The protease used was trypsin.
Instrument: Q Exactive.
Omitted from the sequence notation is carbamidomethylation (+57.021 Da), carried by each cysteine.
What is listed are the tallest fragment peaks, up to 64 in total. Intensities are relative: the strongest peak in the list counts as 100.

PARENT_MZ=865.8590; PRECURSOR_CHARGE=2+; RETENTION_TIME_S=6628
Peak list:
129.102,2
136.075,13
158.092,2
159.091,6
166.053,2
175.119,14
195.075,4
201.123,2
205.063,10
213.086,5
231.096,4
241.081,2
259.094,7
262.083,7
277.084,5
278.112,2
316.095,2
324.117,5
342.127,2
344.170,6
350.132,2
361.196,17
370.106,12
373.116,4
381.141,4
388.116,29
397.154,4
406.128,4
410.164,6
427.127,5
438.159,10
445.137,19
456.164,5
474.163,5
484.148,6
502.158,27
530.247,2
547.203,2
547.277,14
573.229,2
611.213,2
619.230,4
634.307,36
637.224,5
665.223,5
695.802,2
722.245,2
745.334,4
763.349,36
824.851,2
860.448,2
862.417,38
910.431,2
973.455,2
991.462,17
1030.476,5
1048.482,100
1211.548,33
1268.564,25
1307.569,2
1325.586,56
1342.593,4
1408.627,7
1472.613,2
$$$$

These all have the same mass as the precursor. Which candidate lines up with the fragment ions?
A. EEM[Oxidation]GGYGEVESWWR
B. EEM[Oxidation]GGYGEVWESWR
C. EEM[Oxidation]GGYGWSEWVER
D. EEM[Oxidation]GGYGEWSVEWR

Option A. The counts of b and y ions that match are 14 for A, 12 for B, 9 for C and 11 for D.

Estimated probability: 99%
Explained peaks: [(175.119, "y1"), (361.196, "y2"), (547.277, "y3"), (634.307, "y4"), (763.349, "y5"), (862.417, "y6"), (991.462, "y7"), (1048.482, "y8"), (1211.548, "y9"), (1268.564, "y10"), (1325.586, "y11"), (1472.613, "y12"), (259.094, "b2"), (406.128, "b3"), (158.092, "y1-NH3"), (344.170, "y2-NH3"), (530.247, "y3-NH3"), (745.334, "y5-H2O"), (973.455, "y7-H2O"), (1030.476, "y8-H2O"), (1307.569, "y11-H2O"), (1408.627, "y12-CH4SO"), (241.081, "b2-H2O"), (342.127, "b3-CH4SO"), (388.116, "b3-H2O"), (445.137, "b4-H2O"), (502.158, "b5-H2O"), (619.230, "b6-CH4SO"), (665.223, "b6-H2O"), (722.245, "b7-H2O"), (231.096, "a2"), (205.063, "M[Oxidation]G internal"), (262.083, "M[Oxidation]GG internal"), (277.084, "EM[Oxidation] internal"), (278.112, "GGY internal"), (350.132, "YGE internal"), (136.075, "imm Y"), (159.091, "imm W")]